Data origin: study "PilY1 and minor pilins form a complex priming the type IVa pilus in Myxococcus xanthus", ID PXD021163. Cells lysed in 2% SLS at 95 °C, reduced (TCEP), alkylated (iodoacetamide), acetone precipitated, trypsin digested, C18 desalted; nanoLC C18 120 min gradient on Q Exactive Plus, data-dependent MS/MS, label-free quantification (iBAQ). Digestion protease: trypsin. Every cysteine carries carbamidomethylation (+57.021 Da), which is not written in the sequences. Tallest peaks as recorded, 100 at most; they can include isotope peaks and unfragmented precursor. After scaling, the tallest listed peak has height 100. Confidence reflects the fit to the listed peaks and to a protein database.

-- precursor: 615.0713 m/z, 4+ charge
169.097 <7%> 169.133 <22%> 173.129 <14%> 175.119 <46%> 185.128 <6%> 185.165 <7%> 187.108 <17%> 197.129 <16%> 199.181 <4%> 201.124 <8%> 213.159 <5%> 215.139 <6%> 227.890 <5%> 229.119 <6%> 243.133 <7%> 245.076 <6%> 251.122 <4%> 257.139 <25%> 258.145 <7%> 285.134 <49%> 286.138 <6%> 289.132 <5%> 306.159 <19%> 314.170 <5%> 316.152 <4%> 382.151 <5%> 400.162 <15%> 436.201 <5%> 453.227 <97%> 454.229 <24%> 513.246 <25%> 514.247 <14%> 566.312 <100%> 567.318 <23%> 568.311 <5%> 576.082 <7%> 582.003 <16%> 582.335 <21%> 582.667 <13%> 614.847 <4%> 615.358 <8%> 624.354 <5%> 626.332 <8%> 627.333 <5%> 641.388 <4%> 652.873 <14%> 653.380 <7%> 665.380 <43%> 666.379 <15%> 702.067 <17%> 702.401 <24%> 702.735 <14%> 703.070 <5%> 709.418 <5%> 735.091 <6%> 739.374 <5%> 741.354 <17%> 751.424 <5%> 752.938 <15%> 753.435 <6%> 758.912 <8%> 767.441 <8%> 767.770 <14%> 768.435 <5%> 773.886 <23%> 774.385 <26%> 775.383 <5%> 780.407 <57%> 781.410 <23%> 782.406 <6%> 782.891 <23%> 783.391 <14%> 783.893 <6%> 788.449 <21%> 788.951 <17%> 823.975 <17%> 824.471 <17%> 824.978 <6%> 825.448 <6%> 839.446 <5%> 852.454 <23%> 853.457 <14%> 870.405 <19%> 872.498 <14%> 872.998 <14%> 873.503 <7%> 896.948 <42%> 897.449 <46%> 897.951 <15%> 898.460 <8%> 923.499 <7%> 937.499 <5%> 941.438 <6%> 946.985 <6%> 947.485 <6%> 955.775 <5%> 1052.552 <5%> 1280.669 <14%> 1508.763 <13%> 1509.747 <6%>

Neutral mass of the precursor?
The m/z less the proton mass (1.00728), all multiplied by 4, is 2456.256 Da.

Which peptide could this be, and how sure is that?
HFDILDEAPRPVSSLDVLFMR, 99%

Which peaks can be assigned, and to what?
m/z 175.119: y1+
m/z 306.159: y2+
m/z 453.227: y3+
m/z 566.312: y4+
m/z 665.380: y5+
m/z 780.407: y6+
m/z 758.912: y13++
m/z 285.134: b2+
m/z 400.162: b3+
m/z 513.246: b4+
m/z 626.332: b5+
m/z 741.354: b6+
m/z 870.405: b7+
m/z 941.438: b8+
m/z 739.374: b13++
m/z 782.891: b14++
m/z 896.948: b16++
m/z 289.132: y2-NH3+
m/z 436.201: y3-NH3+
m/z 382.151: b3-H2O+
m/z 773.886: b14-H2O++
m/z 774.385: b14-NH3++
m/z 257.139: a2+
m/z 169.097: internal AP
m/z 169.133: internal PV-CO
m/z 173.129: internal SL-CO
m/z 185.165: internal VL-CO
m/z 187.108: internal VS
m/z 197.129: internal PV
m/z 201.124: internal SL
m/z 213.159: internal VL
m/z 229.119: internal DI
m/z 245.076: internal DE
m/z 316.152: internal SLD
m/z 258.145: a2+ iso1
m/z 286.138: b2+ iso1
m/z 454.229: y3+ iso1
m/z 514.247: b4+ iso1
m/z 567.318: y4+ iso1
m/z 627.333: b5+ iso1
m/z 666.379: y5+ iso1
m/z 781.410: y6+ iso1
m/z 782.406: y6+ iso2
m/z 783.391: b14++ iso1
m/z 783.893: b14++ iso2
m/z 897.449: b16++ iso1
m/z 897.951: b16++ iso2
m/z 898.460: b16++ iso3

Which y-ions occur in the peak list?
y1, y2, y3, y4, y5, y6 and y13.

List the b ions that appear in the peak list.
b2, b3, b4, b5, b6, b7, b8, b13, b14 and b16.

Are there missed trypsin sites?
Missed sites: 0.